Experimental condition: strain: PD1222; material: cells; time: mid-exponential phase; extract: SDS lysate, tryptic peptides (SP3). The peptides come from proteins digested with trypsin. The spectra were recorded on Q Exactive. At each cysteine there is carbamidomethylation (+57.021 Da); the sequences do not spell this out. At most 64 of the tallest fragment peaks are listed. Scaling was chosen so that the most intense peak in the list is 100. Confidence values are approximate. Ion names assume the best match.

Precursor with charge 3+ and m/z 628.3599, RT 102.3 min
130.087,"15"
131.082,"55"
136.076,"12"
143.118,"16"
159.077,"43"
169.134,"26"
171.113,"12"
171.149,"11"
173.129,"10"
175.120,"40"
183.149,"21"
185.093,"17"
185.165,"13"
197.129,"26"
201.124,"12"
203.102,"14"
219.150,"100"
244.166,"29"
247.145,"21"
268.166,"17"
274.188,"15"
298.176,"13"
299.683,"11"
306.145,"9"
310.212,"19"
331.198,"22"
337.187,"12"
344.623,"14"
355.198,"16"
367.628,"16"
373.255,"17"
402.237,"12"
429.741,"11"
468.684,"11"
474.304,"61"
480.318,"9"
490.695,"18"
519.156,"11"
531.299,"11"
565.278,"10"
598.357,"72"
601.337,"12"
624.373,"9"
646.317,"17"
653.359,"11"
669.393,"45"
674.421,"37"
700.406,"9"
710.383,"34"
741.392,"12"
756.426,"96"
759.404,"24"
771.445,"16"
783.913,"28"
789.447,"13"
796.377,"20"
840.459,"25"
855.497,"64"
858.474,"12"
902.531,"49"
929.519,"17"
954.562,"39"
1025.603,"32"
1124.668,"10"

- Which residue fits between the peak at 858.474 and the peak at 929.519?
  They sit 71.045 apart, and that matches alanine (A) (residue mass 71.037).

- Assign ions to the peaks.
  244.166 → y2
331.198 → y3
402.237 → y4
598.357 → y6
299.683 → y6^2
669.393 → y7
756.426 → y8
855.497 → y9
954.562 → y10
1025.603 → y11
1124.668 → y12
159.077 → b2
306.145 → b3
646.317 → b7
759.404 → b8
858.474 → b9
929.519 → b10
130.087 → y1-NH3
741.392 → b8-H2O
840.459 → b9-H2O
131.082 → a2
143.118 → VA-CO internal
169.134 → PV-CO internal
171.113 → VA internal
185.093 → SP internal
197.129 → PV internal
268.166 → APV internal
310.212 → PVI internal
355.198 → VSAP internal
480.318 → PVIVA internal

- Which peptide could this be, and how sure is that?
  SAFGSPVIVAVVSAPVASPK
Estimated confidence: 99%
Runners-up: nothing close

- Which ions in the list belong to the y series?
  y2, y3, y4, y6, y7, y8, y9, y10, y11 and y12.

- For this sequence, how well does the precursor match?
  The theoretical m/z is 628.3594, which gives an error of +0.8 ppm.